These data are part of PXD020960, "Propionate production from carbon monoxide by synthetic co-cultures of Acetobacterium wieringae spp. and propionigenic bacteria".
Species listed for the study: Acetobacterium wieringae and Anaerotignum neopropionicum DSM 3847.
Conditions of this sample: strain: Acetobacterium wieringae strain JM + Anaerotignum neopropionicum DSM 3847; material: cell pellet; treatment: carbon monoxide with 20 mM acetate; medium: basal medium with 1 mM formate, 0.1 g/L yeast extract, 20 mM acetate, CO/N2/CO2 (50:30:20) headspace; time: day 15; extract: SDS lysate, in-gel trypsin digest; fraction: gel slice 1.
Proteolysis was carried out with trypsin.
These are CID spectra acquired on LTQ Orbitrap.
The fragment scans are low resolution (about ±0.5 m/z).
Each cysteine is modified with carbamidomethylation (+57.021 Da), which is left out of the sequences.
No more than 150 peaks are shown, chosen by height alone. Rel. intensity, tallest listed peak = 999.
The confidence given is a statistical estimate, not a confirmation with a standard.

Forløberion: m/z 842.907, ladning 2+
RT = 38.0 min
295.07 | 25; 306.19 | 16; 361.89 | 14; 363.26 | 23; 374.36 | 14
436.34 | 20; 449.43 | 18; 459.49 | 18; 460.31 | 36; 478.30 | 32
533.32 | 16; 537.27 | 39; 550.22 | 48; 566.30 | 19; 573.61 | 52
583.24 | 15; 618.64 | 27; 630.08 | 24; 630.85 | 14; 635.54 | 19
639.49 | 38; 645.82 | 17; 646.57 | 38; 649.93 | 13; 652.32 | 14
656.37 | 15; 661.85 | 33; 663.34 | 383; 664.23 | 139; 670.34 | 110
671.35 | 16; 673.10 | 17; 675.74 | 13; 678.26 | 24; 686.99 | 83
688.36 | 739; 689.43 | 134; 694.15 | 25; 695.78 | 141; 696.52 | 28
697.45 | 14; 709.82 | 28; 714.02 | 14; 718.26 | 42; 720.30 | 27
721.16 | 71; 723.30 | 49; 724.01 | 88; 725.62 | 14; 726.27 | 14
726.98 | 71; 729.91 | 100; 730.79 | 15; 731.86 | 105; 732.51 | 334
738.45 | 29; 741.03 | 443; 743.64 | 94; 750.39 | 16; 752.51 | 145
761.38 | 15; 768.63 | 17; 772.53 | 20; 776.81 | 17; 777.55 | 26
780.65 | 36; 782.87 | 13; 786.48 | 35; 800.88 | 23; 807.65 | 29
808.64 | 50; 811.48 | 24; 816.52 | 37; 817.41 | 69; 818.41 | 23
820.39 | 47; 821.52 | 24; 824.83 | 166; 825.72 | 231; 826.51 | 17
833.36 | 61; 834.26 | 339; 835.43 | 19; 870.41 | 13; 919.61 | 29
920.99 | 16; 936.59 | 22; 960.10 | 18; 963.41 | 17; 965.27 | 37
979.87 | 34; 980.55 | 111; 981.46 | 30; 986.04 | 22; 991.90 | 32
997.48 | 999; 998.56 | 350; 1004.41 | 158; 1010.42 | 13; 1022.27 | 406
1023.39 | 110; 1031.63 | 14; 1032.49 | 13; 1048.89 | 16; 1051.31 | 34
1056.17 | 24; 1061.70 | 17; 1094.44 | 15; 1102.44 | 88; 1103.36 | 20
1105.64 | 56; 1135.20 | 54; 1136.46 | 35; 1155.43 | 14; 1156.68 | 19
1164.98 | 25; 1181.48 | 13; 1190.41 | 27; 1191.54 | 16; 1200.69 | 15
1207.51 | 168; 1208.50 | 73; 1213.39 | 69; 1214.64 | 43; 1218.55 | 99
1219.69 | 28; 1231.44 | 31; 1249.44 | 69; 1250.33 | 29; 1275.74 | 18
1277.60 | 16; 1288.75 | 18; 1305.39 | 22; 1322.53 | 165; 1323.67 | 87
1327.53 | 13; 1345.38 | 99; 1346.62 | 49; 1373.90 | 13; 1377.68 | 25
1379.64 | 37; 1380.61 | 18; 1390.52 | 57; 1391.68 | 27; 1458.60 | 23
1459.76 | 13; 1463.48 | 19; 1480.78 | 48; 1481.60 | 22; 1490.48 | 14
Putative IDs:
* GHIQNIGNYPLDGTW (99%)
Modifications: none; Molecular formula: C76H109N21O23; Monoisotopic mass: 1683.8005 Da; Intensity explained: 53%; Bonds covered: 10 of 14; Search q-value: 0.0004; Protein match: Clostridial hydrophobic W (FXB42_07820, A0A5D0WNU2); Residues: 56-70; Specificity: one end was not made by the enzyme
Fragment assignments:
b9: 997.48
y6: 688.36
b14++: 741.03
y9: 1022.27
b6: 663.34
b9 iso1: 998.56
b11: 1207.51
b12: 1322.53
y9-H2O: 1004.41
b6 iso1: 664.23
y6 iso1: 689.43
b9-NH3: 980.55
y6-H2O: 670.34
y9 iso1: 1023.39
b12 iso1: 1323.67
b11 iso1: 1208.50
y11: 1249.44
b8-NH3: 817.41
y7-H2O: 833.36
b5: 550.22
b14: 1480.78
b13: 1379.64
y8: 965.27
y11-H2O: 1231.44
b9-NH3 iso1: 981.46
y11 iso1: 1250.33
b11-NH3: 1190.41
b7: 720.30
y12: 1377.68
y3: 363.26
b8-NH3 iso1: 818.41
b14 iso1: 1481.60
b13 iso1: 1380.61
y6-H2O iso1: 671.35
b11-NH3 iso1: 1191.54